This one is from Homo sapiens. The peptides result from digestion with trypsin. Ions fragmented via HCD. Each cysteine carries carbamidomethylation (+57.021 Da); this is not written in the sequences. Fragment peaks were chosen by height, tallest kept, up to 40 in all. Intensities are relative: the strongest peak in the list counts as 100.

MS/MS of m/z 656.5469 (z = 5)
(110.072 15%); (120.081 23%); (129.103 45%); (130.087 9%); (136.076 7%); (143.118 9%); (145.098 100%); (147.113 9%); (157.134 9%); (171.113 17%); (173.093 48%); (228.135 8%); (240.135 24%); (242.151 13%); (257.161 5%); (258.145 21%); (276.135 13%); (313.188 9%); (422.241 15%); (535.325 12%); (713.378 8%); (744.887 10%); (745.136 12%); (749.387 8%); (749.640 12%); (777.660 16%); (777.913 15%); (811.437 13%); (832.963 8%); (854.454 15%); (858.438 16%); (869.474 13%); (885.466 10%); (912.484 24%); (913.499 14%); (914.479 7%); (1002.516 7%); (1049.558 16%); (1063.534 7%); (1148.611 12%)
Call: TAIGAVEKDVGLSDEEKLFQVHTFEIFQK [highly likely, 90%]
Modified residues: none
Chemical formula: C149H232N36O47
Theoretical neutral mass: 3277.6871 Da
Precursor error: +3.4 ppm
Protein's organism: Homo sapiens
Identified fragments: 110.072 (Imm-H), 120.081 (Imm-F), 129.103 (y1-H2O+), 130.087 (y1-NH3+), 143.118 (int IG-CO), 145.098 (a2+), 147.113 (y1+), 171.113 (int IG), 173.093 (b2+), 228.135 (int QV), 242.151 (int AIG), 257.161 (y2-H2O+), 258.145 (y2-NH3+), 276.135 (int FQ), 313.188 (int AIGA), 422.241 (y3+), 535.325 (y4+), 811.437 (y6+), 832.963 (y13++), 885.466 (b9+), 912.484 (y7+), 1148.611 (y9+)